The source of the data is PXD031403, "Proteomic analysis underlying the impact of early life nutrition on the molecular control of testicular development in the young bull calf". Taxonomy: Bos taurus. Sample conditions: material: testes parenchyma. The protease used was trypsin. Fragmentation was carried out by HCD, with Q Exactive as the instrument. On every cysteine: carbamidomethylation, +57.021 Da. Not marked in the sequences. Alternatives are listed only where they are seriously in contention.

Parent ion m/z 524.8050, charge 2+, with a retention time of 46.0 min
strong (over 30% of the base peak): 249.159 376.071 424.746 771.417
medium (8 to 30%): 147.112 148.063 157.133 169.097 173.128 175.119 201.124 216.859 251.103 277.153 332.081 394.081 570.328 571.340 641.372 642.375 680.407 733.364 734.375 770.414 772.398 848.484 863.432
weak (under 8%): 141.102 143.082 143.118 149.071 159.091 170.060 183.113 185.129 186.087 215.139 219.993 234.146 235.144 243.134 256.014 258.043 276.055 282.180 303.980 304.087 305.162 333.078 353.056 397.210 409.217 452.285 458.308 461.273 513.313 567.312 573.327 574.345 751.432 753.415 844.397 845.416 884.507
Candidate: VTPAIVAYSK [0.99]
Modified residues: none
Molecular formula: C49H81N11O14
Monoisotopic mass: 1047.5964 Da
Error: -1.0 ppm
Explained intensity: 15%
Bonds covered: 6 of 9
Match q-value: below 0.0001
From protein: Heat shock 70 kDa protein 14 (HSPA14, Q2YDD0)
Residues: 34-43
Observed mass: 1047.595 Da
Stretches of unproven order: V1-T2, A4-I5, V6-A7
Annotation: 147.112 = y1; 173.128 = a2; 183.113 = b2-H2O; 201.124 = b2; 234.146 = y2; 397.210 = y3; 424.746 = y8²⁺; 567.312 = y5; 751.432 = y7; 848.484 = y8